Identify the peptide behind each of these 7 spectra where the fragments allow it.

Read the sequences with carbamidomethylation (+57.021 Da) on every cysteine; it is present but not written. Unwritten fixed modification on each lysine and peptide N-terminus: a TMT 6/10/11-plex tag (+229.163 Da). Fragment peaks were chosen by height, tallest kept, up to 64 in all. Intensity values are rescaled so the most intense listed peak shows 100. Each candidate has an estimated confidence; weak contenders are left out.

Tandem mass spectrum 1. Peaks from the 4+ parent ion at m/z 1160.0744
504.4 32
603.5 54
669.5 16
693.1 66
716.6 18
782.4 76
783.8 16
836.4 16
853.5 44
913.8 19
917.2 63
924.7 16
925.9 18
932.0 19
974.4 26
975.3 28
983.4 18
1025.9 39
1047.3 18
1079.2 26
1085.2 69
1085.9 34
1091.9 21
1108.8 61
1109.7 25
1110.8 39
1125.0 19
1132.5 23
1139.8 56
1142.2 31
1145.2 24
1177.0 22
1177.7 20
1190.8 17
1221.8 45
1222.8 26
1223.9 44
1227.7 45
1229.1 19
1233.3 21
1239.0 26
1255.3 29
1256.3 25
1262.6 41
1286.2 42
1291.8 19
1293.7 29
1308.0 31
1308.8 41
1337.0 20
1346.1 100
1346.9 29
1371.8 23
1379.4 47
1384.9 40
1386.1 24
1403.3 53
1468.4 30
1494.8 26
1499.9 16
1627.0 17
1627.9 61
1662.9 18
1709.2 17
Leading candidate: LGGIVLPNDGQCHLEN(deam)NMYTMSHYYDYPSIAHLVQK
Match probability: 45%
Other contenders: LGGIVLPN(deam)DGQCHLENNMYTMSHYYDYPSIAHLVQK 15%; LGGIVLPNDGQCHLENN(deam)MYTMSHYYDYPSIAHLVQK 15%; LGGIVLPNDGQCHLENNMYTMSHYYDYPSIAHLVQK with an M+1 precursor 10%
Organism: Homo sapiens
Annotated peaks, assuming the first:
504.4 32 y2
603.5 54 y3
669.5 16 b5
693.1 66 y10^2+
716.6 18 y4
782.4 76 unassigned
783.8 16 unassigned
836.4 16 unassigned
853.5 44 y5
913.8 19 y13^2+
917.2 63 b15^2+
924.7 16 y6
925.9 18 unassigned
932.0 19 unassigned
974.4 26 unassigned
975.3 28 unassigned
983.4 18 unassigned
1025.9 39 y15^2+
1047.3 18 unassigned
1079.2 26 unassigned
1085.2 69 b26^3+
1085.9 34 unassigned
1091.9 21 unassigned
1108.8 61 b9
1109.7 25 b9 isotope
1110.8 39 unassigned
1125.0 19 unassigned
1132.5 23 unassigned
1139.8 56 b27^3+
1142.2 31 unassigned
1145.2 24 unassigned
1177.0 22 unassigned
1177.7 20 unassigned
1190.8 17 unassigned
1221.8 45 y9
1222.8 26 y9 isotope
1223.9 44 unassigned
1227.7 45 unassigned
1229.1 19 b20^2+
1233.3 21 unassigned
1239.0 26 unassigned
1255.3 29 unassigned
1256.3 25 unassigned
1262.6 41 b31^3+
1286.2 42 unassigned
1291.8 19 unassigned
1293.7 29 b11
1308.0 31 b32^3+
1308.8 41 unassigned
1337.0 20 unassigned
1346.1 100 y20^2+ or b33^3+
1346.9 29 unassigned
1371.8 23 unassigned
1379.4 47 unassigned
1384.9 40 y10
1386.1 24 y10 isotope
1403.3 53 y21^2+
1468.4 30 unassigned
1494.8 26 unassigned
1499.9 16 y11
1627.0 17 unassigned
1627.9 61 unassigned
1662.9 18 y12
1709.2 17 b27^2+

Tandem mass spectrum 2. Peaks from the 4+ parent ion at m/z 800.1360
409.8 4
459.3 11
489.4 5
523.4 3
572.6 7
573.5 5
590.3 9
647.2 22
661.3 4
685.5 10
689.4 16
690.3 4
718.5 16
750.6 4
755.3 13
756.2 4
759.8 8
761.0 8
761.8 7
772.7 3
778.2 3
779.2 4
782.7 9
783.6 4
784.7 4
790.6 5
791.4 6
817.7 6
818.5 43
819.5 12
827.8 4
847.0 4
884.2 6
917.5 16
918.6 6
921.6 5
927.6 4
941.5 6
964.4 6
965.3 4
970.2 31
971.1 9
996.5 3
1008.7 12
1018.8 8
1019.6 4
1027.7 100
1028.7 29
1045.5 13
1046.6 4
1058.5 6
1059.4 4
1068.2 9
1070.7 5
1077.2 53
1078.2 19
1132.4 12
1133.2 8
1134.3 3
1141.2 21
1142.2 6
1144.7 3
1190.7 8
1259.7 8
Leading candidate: SGDTVEVQVN(deam)GNLVREPDHMELEEDR
Match probability: 95%
Organism: Homo sapiens
Annotated peaks:
409.8 4 unassigned
459.3 11 b7^2+
489.4 5 b3
523.4 3 unassigned
572.6 7 unassigned
573.5 5 unassigned
590.3 9 b4
647.2 22 y16^3+
661.3 4 y5
685.5 10 y17^3+
689.4 16 b5
690.3 4 b5 isotope
718.5 16 y18^3+
750.6 4 unassigned
755.3 13 unassigned
756.2 4 unassigned
759.8 8 unassigned
761.0 8 y19^3+
761.8 7 unassigned
772.7 3 unassigned
778.2 3 unassigned
779.2 4 unassigned
782.7 9 unassigned
783.6 4 unassigned
784.7 4 unassigned
790.6 5 unassigned
791.4 6 unassigned
817.7 6 unassigned
818.5 43 b6
819.5 12 b6 isotope
827.8 4 unassigned
847.0 4 unassigned
884.2 6 unassigned
917.5 16 b7
918.6 6 b7 isotope
921.6 5 unassigned
927.6 4 unassigned
941.5 6 y15^2+
964.4 6 unassigned
965.3 4 unassigned
970.2 31 y16^2+
971.1 9 unassigned
996.5 3 unassigned
1008.7 12 b25^3+
1018.8 8 unassigned
1019.6 4 unassigned
1027.7 100 y17^2+
1028.7 29 unassigned
1045.5 13 b8
1046.6 4 b8 isotope
1058.5 6 y8
1059.4 4 y8 isotope
1068.2 9 y18-H2O^2+
1070.7 5 b18^2+
1077.2 53 y18^2+
1078.2 19 unassigned
1132.4 12 unassigned
1133.2 8 unassigned
1134.3 3 unassigned
1141.2 21 y19^2+
1142.2 6 unassigned
1144.7 3 b9
1190.7 8 y20^2+
1259.7 8 b10

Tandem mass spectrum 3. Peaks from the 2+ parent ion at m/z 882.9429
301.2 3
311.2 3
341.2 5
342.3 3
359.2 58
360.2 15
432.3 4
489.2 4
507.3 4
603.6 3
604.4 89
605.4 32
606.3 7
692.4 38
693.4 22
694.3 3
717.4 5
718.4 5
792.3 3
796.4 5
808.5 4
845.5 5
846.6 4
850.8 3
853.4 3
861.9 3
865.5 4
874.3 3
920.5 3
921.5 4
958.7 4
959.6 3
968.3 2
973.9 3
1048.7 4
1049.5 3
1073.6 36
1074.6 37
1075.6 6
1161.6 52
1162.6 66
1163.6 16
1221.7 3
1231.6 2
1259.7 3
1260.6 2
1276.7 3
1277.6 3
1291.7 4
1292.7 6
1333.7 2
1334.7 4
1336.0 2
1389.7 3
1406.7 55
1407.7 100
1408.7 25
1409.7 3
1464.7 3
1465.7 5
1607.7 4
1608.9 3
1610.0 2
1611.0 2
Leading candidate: AMGN(deam)LQIDFADPSR
Match probability: 99%
Organism: Homo sapiens
Annotated peaks:
301.2 3 b1
311.2 3 unassigned
341.2 5 y3-H2O
342.3 3 unassigned
359.2 58 y3
360.2 15 y3 isotope
432.3 4 b2
489.2 4 b3
507.3 4 unassigned
603.6 3 unassigned
604.4 89 b4
605.4 32 b4 isotope
606.3 7 unassigned
692.4 38 y6
693.4 22 y6 isotope
694.3 3 unassigned
717.4 5 b5
718.4 5 unassigned
792.3 3 unassigned
796.4 5 unassigned
808.5 4 unassigned
845.5 5 b6
846.6 4 unassigned
850.8 3 unassigned
853.4 3 unassigned
861.9 3 unassigned
865.5 4 unassigned
874.3 3 unassigned
920.5 3 y8
921.5 4 unassigned
958.7 4 b7
959.6 3 b7 isotope
968.3 2 unassigned
973.9 3 unassigned
1048.7 4 y9
1049.5 3 unassigned
1073.6 36 b8
1074.6 37 unassigned
1075.6 6 unassigned
1161.6 52 y10
1162.6 66 unassigned
1163.6 16 unassigned
1221.7 3 unassigned
1231.6 2 unassigned
1259.7 3 y11-NH3
1260.6 2 y11-NH3 isotope
1276.7 3 y11
1277.6 3 y11 isotope
1291.7 4 b10
1292.7 6 unassigned
1333.7 2 y12
1334.7 4 unassigned
1336.0 2 unassigned
1389.7 3 b11-NH3
1406.7 55 b11
1407.7 100 unassigned
1408.7 25 unassigned
1409.7 3 unassigned
1464.7 3 y13
1465.7 5 unassigned
1607.7 4 unassigned
1608.9 3 unassigned
1610.0 2 unassigned
1611.0 2 unassigned

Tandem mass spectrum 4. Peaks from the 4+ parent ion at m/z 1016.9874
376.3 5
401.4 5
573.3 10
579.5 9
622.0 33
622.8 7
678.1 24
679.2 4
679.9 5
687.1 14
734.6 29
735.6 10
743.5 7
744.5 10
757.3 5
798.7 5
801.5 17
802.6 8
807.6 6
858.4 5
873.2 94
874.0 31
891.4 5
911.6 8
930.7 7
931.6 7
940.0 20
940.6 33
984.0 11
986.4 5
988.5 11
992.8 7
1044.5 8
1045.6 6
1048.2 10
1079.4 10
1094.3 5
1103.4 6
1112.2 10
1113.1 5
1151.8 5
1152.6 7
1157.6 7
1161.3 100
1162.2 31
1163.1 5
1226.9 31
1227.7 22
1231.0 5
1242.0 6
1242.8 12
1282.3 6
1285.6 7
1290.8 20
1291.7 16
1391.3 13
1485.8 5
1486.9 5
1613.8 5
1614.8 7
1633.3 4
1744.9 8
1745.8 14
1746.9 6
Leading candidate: EVDPSTGELQSLQMPESEGPSS(ph)LDPSQEGPTGLK
Match probability: 45%
Other contenders: EVDPSTGELQSLQMPESEGPS(ph)SLDPSQEGPTGLK 45%; EVDPSTGELQSLQMPES(ph)EGPSSLDPSQEGPTGLK 5%
Too few site-determining ions to place the modification firmly.
Organism: Homo sapiens
Annotated peaks, assuming the first:
376.3 5 y1
401.4 5 y6^2+
573.3 10 b3
579.5 9 b9^2+
622.0 33 y10^2+
622.8 7 unassigned
678.1 24 unassigned
679.2 4 unassigned
679.9 5 unassigned
687.1 14 b11^2+
734.6 29 unassigned
735.6 10 unassigned
743.5 7 unassigned
744.5 10 y5
757.3 5 b5
798.7 5 unassigned
801.5 17 y6
802.6 8 y6 isotope
807.6 6 unassigned
858.4 5 b6
873.2 94 b14^2+
874.0 31 unassigned
891.4 5 unassigned
911.6 8 y15^2+
930.7 7 y7
931.6 7 unassigned
940.0 20 y16^2+
940.6 33 unassigned
984.0 11 unassigned
986.4 5 unassigned
988.5 11 unassigned
992.8 7 unassigned
1044.5 8 b8
1045.6 6 b8 isotope
1048.2 10 y18^2+
1079.4 10 unassigned
1094.3 5 b18^2+
1103.4 6 unassigned
1112.2 10 y20-H3PO4^2+ or y19^2+
1113.1 5 unassigned
1151.8 5 unassigned
1152.6 7 unassigned
1157.6 7 b9
1161.3 100 y20^2+
1162.2 31 unassigned
1163.1 5 unassigned
1226.9 31 y21^2+
1227.7 22 unassigned
1231.0 5 unassigned
1242.0 6 unassigned
1242.8 12 y10
1282.3 6 unassigned
1285.6 7 b10
1290.8 20 y22^2+
1291.7 16 unassigned
1391.3 13 unassigned
1485.8 5 b12
1486.9 5 b12 isotope
1613.8 5 b13
1614.8 7 unassigned
1633.3 4 unassigned
1744.9 8 b14
1745.8 14 unassigned
1746.9 6 unassigned

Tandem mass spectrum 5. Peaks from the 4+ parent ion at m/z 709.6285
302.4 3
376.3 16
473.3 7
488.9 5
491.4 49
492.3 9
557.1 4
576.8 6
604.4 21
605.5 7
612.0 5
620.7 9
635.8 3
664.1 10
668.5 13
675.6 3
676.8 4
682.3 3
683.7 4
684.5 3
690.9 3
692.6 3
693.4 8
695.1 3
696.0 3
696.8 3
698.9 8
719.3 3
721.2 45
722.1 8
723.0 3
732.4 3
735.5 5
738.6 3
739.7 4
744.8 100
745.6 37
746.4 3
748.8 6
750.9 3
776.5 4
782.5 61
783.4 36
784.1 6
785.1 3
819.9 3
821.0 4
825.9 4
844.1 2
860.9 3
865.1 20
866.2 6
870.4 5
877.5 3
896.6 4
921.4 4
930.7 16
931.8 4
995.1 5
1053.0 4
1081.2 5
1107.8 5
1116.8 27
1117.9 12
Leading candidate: YKPMMIITEYMEN(deam)GALDK
Match probability: 95%
Organism: Homo sapiens
Annotated peaks:
302.4 3 unassigned
376.3 16 y1
473.3 7 y2-H2O
488.9 5 unassigned
491.4 49 y2
492.3 9 y2 isotope
557.1 4 unassigned
576.8 6 unassigned
604.4 21 y3
605.5 7 y3 isotope
612.0 5 unassigned
620.7 9 unassigned
635.8 3 y9^2+
664.1 10 unassigned
668.5 13 b7^2+
675.6 3 y4
676.8 4 unassigned
682.3 3 unassigned
683.7 4 unassigned
684.5 3 unassigned
690.9 3 unassigned
692.6 3 unassigned
693.4 8 unassigned
695.1 3 unassigned
696.0 3 unassigned
696.8 3 unassigned
698.9 8 unassigned
719.3 3 unassigned
721.2 45 unassigned
722.1 8 unassigned
723.0 3 unassigned
732.4 3 unassigned
735.5 5 unassigned
738.6 3 unassigned
739.7 4 unassigned
744.8 100 unassigned
745.6 37 unassigned
746.4 3 unassigned
748.8 6 unassigned
750.9 3 y11^2+
776.5 4 unassigned
782.5 61 unassigned
783.4 36 unassigned
784.1 6 unassigned
785.1 3 unassigned
819.9 3 unassigned
821.0 4 unassigned
825.9 4 unassigned
844.1 2 unassigned
860.9 3 unassigned
865.1 20 b10^2+
866.2 6 unassigned
870.4 5 unassigned
877.5 3 unassigned
896.6 4 unassigned
921.4 4 unassigned
930.7 16 b11^2+
931.8 4 unassigned
995.1 5 unassigned
1053.0 4 unassigned
1081.2 5 b14^2+
1107.8 5 unassigned
1116.8 27 b15^2+
1117.9 12 unassigned

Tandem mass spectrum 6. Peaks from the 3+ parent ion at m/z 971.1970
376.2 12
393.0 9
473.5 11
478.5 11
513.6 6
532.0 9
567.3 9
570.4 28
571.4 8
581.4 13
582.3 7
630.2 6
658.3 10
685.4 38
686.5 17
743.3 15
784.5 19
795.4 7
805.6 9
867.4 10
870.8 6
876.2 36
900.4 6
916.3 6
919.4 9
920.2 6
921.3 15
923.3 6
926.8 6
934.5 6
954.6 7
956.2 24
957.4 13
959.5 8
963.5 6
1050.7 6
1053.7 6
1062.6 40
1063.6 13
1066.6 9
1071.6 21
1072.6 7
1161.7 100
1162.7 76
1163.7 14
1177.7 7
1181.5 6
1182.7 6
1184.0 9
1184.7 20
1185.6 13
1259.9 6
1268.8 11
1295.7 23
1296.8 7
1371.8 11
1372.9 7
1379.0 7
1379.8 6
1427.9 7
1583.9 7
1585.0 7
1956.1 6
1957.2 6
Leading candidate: no peptide assigned

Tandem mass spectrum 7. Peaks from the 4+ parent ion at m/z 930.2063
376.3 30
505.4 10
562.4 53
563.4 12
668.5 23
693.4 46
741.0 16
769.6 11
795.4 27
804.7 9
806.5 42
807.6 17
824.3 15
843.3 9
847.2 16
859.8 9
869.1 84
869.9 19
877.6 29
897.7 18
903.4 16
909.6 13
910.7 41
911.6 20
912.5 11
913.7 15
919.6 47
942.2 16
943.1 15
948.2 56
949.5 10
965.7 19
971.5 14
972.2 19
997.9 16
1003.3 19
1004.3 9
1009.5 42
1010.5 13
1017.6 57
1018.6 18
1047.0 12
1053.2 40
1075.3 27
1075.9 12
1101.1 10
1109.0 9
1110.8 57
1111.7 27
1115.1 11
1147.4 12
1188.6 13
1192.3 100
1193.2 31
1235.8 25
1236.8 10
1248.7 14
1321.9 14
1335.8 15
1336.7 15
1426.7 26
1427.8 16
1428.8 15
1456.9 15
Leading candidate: EEGNPVASLGHSEAETPVDAYSN(deam)GQAALMGEK
Match probability: 90%
Organism: Homo sapiens
Annotated peaks:
376.3 30 y1
505.4 10 y2
562.4 53 y3
563.4 12 y3 isotope
668.5 23 y11^2+
693.4 46 y4
741.0 16 unassigned
769.6 11 unassigned
795.4 27 unassigned
804.7 9 b14^2+
806.5 42 y5
807.6 17 y5 isotope
824.3 15 unassigned
843.3 9 unassigned
847.2 16 unassigned
859.8 9 unassigned
869.1 84 b15^2+
869.9 19 unassigned
877.6 29 y6
897.7 18 unassigned
903.4 16 unassigned
909.6 13 unassigned
910.7 41 b16-H2O^2+
911.6 20 unassigned
912.5 11 unassigned
913.7 15 unassigned
919.6 47 b16^2+
942.2 16 unassigned
943.1 15 unassigned
948.2 56 unassigned
949.5 10 unassigned
965.7 19 unassigned
971.5 14 unassigned
972.2 19 unassigned
997.9 16 unassigned
1003.3 19 unassigned
1004.3 9 unassigned
1009.5 42 unassigned
1010.5 13 unassigned
1017.6 57 b18^2+
1018.6 18 unassigned
1047.0 12 unassigned
1053.2 40 unassigned
1075.3 27 b19^2+
1075.9 12 unassigned
1101.1 10 unassigned
1109.0 9 unassigned
1110.8 57 b20^2+
1111.7 27 unassigned
1115.1 11 unassigned
1147.4 12 unassigned
1188.6 13 unassigned
1192.3 100 b21^2+
1193.2 31 unassigned
1235.8 25 b22^2+
1236.8 10 unassigned
1248.7 14 y10
1321.9 14 b24^2+
1335.8 15 y11
1336.7 15 y11 isotope
1426.7 26 unassigned
1427.8 16 unassigned
1428.8 15 unassigned
1456.9 15 b27^2+

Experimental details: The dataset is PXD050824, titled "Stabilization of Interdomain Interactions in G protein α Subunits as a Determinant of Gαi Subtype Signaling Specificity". Biological source: Homo sapiens. Enzyme used for proteolysis: trypsin. Which instrument and fragmentation? Orbitrap Fusion and CID. MS2 resolution: low (0.5 m/z tolerance).